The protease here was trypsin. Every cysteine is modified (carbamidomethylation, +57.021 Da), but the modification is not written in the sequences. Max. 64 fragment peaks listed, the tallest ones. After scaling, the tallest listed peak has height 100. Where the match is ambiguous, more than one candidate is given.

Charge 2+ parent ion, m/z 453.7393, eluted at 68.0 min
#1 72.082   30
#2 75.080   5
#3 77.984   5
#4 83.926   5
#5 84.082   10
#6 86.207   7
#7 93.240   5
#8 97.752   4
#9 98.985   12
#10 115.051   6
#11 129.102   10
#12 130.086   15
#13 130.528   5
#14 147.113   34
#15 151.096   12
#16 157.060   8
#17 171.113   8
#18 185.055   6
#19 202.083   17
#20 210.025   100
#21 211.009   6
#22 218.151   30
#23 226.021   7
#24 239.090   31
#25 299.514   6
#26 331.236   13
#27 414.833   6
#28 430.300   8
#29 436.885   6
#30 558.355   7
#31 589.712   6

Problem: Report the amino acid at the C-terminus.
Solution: Residue: lysine (K).

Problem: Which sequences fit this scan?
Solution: SNM[Oxidation]QVLAK
Reliability: near certain

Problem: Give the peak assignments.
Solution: 72.082 = Imm-V; 84.082 = Imm-K-NH3; 129.102 = y(1)-H2O; 130.086 = y(1)-NH3; 147.113 = y(1); 185.055 = b(2)-NH3; 202.083 = b(2); 218.151 = y(2); 331.236 = y(3); 430.300 = y(4); 558.355 = y(5)

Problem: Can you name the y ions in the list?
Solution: y1, y2, y3, y4 and y5.